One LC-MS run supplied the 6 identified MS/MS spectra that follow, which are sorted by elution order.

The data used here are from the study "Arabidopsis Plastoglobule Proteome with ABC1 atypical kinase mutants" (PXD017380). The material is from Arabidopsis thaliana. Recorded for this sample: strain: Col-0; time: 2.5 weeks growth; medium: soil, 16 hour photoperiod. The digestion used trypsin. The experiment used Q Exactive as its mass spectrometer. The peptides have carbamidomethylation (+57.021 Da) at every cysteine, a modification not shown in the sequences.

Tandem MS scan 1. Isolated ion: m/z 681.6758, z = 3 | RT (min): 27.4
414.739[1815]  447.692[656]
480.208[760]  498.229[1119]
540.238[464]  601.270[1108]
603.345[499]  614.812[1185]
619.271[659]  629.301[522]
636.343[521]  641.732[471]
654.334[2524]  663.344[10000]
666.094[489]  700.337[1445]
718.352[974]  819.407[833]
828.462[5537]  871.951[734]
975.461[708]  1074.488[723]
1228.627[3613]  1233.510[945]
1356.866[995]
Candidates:
* LM[+15.9949]GEATVPPSSEPQNGVVSK, 90%
Modified residues: oxidation on M2
Monoisotopic mass: 2041.9990 Da
Order not fixed by the main ion series: L1-T6, P9-E12, P13-Q14, N15-K20
Annotated peaks: [(414.739, "y8 2+"), (601.270, "b6-H2O"), (603.345, "y6"), (614.812, "y12 2+"), (619.271, "b6"), (654.334, "y13-H2O 2+"), (663.344, "y13 2+"), (700.337, "b7-H2O"), (718.352, "b7"), (828.462, "y8"), (1228.627, "y12")]

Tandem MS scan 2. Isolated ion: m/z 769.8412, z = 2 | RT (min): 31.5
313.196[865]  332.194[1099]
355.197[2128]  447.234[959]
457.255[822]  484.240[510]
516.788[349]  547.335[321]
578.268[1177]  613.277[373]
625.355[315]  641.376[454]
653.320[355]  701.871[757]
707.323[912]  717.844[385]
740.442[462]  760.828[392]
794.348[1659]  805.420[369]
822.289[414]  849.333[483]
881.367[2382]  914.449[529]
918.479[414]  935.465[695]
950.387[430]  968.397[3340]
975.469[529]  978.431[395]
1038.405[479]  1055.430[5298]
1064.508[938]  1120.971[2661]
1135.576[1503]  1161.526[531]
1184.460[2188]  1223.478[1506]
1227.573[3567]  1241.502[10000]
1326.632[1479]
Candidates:
* [+42.0106]-AALGESSSSEMDNAK, 99%
Modified residues: acetylation on the N-terminus
Monoisotopic mass: 1537.6566 Da
Order not fixed by the main ion series: A1-L3, S9-E10, M11-D12, N13-K15
Annotated peaks: [(332.194, "y3"), (355.197, "b4"), (484.240, "b5"), (578.268, "y5"), (760.828, "prec-H2O 2+"), (794.348, "y7"), (881.367, "y8"), (950.387, "y9-H2O"), (968.397, "y9"), (1038.405, "y10-NH3"), (1055.430, "y10"), (1184.460, "y11"), (1223.478, "y12-H2O"), (1241.502, "y12")]

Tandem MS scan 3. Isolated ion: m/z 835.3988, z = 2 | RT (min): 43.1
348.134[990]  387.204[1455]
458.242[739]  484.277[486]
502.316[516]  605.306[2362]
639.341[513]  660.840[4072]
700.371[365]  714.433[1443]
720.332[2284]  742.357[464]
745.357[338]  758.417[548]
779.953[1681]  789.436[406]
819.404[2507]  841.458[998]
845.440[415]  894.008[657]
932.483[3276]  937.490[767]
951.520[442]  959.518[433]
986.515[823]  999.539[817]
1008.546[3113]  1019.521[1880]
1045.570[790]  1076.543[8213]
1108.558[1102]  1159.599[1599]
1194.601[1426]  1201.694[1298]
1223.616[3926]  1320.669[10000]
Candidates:
* EGYPFGSLVDFAPDR, 99%
Modified residues: none
Monoisotopic mass: 1668.7784 Da
Order not fixed by the main ion series: E1-G2, P13-R15
Annotated peaks: [(387.204, "y3"), (458.242, "y4"), (605.306, "y5"), (660.840, "y12 2+"), (720.332, "y6"), (742.357, "y13 2+"), (819.404, "y7"), (932.483, "y8"), (1019.521, "y9"), (1076.543, "y10"), (1223.616, "y11"), (1320.669, "y12")]

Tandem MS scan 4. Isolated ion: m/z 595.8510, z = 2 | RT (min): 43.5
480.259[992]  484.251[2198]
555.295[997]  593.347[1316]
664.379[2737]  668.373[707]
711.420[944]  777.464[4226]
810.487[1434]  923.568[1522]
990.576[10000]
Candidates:
* SIGGVLALAFSR, 90%
Modified residues: none
Monoisotopic mass: 1189.6819 Da
Order not fixed by the main ion series: S1-I2, G3-V5, A9-R12
Annotated peaks: [(480.259, "y4"), (593.347, "y5"), (664.379, "y6"), (777.464, "y7"), (990.576, "y10")]
Likely interfering peptide: KGALNVGAVLILPEGFELAPPDR/4 at m/z 594.84, with y4 484.251, y6 668.373, b8 711.420, b9 810.487, b10 923.568

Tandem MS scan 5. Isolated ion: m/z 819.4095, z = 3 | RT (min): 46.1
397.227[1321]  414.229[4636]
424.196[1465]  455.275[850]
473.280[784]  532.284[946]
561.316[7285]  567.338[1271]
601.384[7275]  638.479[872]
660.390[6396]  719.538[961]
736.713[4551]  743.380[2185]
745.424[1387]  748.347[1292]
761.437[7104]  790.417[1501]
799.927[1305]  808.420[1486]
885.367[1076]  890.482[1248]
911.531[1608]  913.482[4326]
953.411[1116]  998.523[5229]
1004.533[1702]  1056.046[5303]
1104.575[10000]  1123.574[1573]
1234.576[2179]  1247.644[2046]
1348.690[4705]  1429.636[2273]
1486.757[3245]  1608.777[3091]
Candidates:
* IATVLM[+15.9949]YLSDVDDGGETVFPAAR, 90%
Modified residues: oxidation on M6
Monoisotopic mass: 2455.1941 Da
Order not fixed by the main ion series: I1-Y7, L8-D10, F19-R23
Annotated peaks: [(397.227, "y4-NH3"), (424.196, "int. LM[+15.9949]Y"), (561.316, "y5"), (660.390, "y6"), (761.437, "y7"), (790.417, "b7-H2O"), (808.420, "b7"), (890.482, "y8"), (1004.533, "y10"), (1123.574, "b10"), (1234.576, "y12")]

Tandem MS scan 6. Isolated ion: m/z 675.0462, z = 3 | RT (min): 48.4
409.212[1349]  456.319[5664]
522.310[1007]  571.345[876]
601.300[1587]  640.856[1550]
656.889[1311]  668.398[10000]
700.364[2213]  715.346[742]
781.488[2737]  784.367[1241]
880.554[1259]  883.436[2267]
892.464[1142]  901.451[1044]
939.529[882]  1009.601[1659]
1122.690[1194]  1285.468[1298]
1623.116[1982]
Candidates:
* GGSPGDLFAVIEVIPDPVLK, 90%
Modified residues: none
Monoisotopic mass: 2022.1037 Da
Order not fixed by the main ion series: G1-V10, P17-K20
Annotated peaks: [(409.212, "int. PDPV"), (456.319, "y4"), (571.345, "y5"), (601.300, "int. PGDLFA"), (668.398, "y6"), (781.488, "y7"), (784.367, "b9-H2O"), (880.554, "y8"), (883.436, "b10-H2O"), (901.451, "b10"), (1009.601, "y9"), (1122.690, "y10")]